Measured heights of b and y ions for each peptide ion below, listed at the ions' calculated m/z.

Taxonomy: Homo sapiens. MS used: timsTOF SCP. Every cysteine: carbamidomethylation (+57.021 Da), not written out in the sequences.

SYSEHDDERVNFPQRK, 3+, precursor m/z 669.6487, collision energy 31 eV
522.81	0.800 <y8^2>
528.33	0.478 <y4>
560.22	0.887 <b9^2>
587.33	0.957 <y9^2>
644.84	0.722 <y10^2>
666.78	1.000 <b11^2>
702.35	0.948 <y11^2>
740.31	0.487 <b12^2>
770.88	0.957 <y12^2>
789.44	0.705 <y6>
834.29	0.792 <b7>
835.41	0.843 <y13^2>
878.92	0.878 <y14^2>

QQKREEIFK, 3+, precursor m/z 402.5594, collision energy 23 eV
294.18	0.889 <y2>
335.69	0.944 <b5^2>
385.22	0.913 <b3>
400.21	1.000 <b6^2>
407.27	0.722 <y3>
456.75	0.627 <b7^2>
475.28	0.810 <y7^2>
530.28	0.714 <b8^2>
539.31	0.992 <y8^2>
799.41	0.421 <b6>
912.49	0.190 <b7>

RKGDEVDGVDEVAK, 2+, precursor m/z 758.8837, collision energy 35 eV
446.26	0.405 <y4>
457.25	0.940 <b4>
561.29	0.798 <y5>
660.36	0.226 <y6>
717.38	0.405 <y7>
800.39	0.583 <b7>
857.41	1.000 <b8>
956.48	0.798 <b9>
1071.51	0.143 <b10>
1200.55	0.690 <b11>